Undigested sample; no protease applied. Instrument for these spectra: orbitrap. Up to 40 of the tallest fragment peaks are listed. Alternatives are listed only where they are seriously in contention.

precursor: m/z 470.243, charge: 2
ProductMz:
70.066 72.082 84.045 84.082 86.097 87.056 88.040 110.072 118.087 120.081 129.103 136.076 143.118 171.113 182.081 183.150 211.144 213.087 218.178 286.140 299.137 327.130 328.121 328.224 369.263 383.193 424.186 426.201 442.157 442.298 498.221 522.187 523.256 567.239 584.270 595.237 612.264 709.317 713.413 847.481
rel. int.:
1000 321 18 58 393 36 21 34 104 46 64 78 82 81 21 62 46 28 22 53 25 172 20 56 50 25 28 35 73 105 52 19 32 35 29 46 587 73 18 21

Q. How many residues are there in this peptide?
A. Its length is 9 residues.

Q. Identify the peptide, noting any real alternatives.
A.
- VADPDNPLV | 0.99

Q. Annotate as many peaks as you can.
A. 70.066 P immonium, 72.082 V immonium, 86.097 L/I immonium, 87.056 N immonium, 88.040 D immonium, 118.087 y1, 143.118 a2, 171.113 b2, 183.150 internal PL-CO, 211.144 internal PL, 213.087 internal DP, 286.140 b3, 327.130 internal PDN, 328.224 y3, 383.193 b4, 424.186 internal PDNP, 442.157 internal DPDN, 498.221 b5, 584.270 a6, 595.237 b6-NH3, 612.264 b6, 709.317 b7

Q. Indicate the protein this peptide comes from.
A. Dolichyl-diphosphooligosaccharide--protein glycosyltransferase 48 kDa subunit (DDOST, P39656), residues 203 to 211.